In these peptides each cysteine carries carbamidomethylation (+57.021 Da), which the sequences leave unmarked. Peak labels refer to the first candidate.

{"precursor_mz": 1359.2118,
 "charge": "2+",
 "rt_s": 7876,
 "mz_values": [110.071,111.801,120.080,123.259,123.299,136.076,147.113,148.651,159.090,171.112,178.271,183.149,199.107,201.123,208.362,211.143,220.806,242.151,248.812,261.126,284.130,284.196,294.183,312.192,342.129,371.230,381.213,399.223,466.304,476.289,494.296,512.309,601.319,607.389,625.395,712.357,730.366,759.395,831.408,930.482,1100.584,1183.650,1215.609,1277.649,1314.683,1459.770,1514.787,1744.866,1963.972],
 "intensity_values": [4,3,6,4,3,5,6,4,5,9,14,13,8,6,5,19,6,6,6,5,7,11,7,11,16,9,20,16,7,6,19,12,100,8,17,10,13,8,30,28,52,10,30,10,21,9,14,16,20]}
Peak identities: 136.076 (Imm-Y) | 147.113 (y1) | 171.112 (a2) | 183.149 (int(PI-CO)) | 199.107 (b2) | 201.123 (int(IS)) | 211.143 (int(PI)) | 242.151 (int(LQ)) | 284.196 (a3) | 294.183 (b3-H2O) | 312.192 (b3) | 342.129 (int(EPD)) | 371.230 (y3-H2O) | 381.213 (b4-H2O) | 399.223 (b4) | 494.296 (b5-H2O) | 512.309 (b5) | 601.319 (y5) | 607.389 (b6-H2O) | 625.395 (b6) | 712.357 (y6-H2O) | 730.366 (y6) | 831.408 (y7) | 930.482 (y8) | 1100.584 (y10) | 1215.609 (y11) | 1314.683 (y12) | 1514.787 (y14) | 1744.866 (y16)
Potential peptides: {"TPISLLQGYTESIVDGIVTEPDEIK": 0.99}
Modified residues: none | Formula: C121H197N27O43 | Theoretical neutral mass: 2716.4059 Da | Share of listed intensity explained: 79% | Bonds covered: 15 of 24 | Precursor neutral mass: 2716.409 Da

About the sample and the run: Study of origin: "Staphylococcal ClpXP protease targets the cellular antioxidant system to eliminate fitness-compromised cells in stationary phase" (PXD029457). Source organism: Staphylococcus aureus. The sample was digested using trypsin. Data acquired on Orbitrap Fusion Lumos.